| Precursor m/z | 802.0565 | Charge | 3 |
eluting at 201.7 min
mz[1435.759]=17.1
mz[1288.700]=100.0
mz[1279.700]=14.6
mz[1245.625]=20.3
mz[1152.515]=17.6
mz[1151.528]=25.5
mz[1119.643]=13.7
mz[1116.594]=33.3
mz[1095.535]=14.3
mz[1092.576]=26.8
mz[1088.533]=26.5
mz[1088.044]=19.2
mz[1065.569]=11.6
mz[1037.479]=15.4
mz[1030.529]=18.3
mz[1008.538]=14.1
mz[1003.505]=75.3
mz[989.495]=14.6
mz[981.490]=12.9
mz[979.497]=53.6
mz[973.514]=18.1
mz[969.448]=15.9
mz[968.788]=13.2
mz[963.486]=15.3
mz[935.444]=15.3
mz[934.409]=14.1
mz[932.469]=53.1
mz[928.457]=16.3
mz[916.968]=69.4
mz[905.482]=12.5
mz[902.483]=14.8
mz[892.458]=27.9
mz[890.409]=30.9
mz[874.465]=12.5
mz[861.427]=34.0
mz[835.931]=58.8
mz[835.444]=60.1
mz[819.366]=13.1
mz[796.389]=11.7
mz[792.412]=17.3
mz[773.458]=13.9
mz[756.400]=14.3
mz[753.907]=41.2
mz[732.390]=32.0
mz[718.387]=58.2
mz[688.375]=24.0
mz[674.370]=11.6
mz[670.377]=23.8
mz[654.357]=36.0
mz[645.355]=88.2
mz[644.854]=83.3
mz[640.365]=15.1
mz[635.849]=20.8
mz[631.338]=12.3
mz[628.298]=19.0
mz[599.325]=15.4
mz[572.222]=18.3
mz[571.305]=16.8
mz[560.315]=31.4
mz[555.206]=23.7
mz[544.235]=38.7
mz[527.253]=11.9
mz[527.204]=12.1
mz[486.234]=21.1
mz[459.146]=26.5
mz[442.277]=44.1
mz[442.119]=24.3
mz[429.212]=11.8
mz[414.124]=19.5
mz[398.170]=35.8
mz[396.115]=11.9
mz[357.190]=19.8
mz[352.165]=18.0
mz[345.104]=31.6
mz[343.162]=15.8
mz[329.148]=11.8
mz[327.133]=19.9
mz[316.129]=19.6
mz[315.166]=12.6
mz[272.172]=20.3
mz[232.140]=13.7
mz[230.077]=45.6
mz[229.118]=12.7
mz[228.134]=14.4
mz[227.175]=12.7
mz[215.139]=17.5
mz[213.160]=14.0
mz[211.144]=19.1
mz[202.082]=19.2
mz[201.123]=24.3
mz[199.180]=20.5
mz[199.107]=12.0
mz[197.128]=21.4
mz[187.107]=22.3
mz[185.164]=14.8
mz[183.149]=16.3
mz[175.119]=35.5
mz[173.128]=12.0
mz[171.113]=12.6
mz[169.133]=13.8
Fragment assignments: 175.119 [y1+]; 272.172 [y2+]; 442.277 [y4+]; 654.357 [y6+]; 892.458 [y8+]; 979.497 [y9+]; 1092.576 [y10+]; 1288.700 [y12+]; 644.854 [y12++]; 1435.759 [y13+]; 718.387 [y13++]; 753.907 [y14++]; 835.444 [y15++]; 916.968 [y16++]; 973.514 [y17++]; 1030.529 [y19++]; 1088.044 [y20++]; 230.077 [b2+]; 345.104 [b3+]; 459.146 [b5+]; 635.849 [y12-H2O++]; 202.082 [a2+]; 796.389 [precursor-NH3+++]; 228.134 [GGL internal]; 343.162 [DGGL internal]; 398.170 [YYA internal]; 645.355 [y12++ 13C]
ID: (+57.02)-GDDGGLYYAFPVLSHTPDGLPR
Assignment confidence: 0.45
Competing matches: GD(+57.02)DGGLYYAFPVLSHTPDGLPR (0.25)
The site of the modification is ambiguous.

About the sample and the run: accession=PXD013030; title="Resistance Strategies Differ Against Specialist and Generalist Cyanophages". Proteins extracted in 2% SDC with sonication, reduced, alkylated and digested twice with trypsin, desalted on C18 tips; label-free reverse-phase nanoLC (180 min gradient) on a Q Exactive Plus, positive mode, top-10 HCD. Conditions of this sample: organism: Synechococcus; treatment: cyanophage infection. Peptides were generated by digestion with trypsin. Fragment ions were generated by HCD.